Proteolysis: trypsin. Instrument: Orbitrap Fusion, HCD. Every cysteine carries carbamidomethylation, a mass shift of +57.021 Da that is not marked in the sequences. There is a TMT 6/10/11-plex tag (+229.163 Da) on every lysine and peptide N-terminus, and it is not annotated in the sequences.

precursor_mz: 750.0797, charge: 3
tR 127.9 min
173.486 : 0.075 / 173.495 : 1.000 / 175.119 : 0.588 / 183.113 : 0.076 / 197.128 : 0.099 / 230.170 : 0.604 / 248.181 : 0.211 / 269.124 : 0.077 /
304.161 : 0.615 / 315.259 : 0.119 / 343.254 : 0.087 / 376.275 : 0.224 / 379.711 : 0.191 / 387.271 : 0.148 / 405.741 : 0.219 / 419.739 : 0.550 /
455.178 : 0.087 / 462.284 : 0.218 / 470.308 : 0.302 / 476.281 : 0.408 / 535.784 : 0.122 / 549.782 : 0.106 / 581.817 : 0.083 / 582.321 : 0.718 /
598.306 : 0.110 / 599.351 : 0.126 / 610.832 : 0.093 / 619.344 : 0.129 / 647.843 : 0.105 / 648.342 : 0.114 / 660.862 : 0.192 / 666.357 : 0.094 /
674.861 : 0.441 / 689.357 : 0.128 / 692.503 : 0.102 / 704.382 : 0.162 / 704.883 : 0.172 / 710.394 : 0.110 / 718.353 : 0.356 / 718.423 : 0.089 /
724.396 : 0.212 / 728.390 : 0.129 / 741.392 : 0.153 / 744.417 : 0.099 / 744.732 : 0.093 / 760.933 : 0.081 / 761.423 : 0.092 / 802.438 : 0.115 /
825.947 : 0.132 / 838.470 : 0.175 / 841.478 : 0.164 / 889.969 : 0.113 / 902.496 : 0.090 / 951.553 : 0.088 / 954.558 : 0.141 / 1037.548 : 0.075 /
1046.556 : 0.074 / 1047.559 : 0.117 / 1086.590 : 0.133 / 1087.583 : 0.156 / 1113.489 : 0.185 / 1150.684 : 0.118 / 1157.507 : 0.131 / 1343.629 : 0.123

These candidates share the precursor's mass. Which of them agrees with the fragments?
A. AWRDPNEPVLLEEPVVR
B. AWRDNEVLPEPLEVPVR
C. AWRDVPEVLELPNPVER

The answer is AWRDPNEPVLLEEPVVR, option A.

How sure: very strong
Assigned peaks:
* 175.119 = y1
* 230.170 = tag ion
* 379.711 = b4 2+
* 470.308 = y4
* 549.782 = b7 2+
* 582.321 = y5-NH3
* 598.306 = b8 2+
* 599.351 = y5
* 647.843 = b9 2+
* 648.342 = b9 2+ iso1
* 704.382 = b10 2+
* 704.883 = b10 2+ iso1
* 728.390 = y6
* 741.392 = b4-NH3
* 841.478 = y7
* 889.969 = b13 2+
* 954.558 = y8
* 1150.684 = y10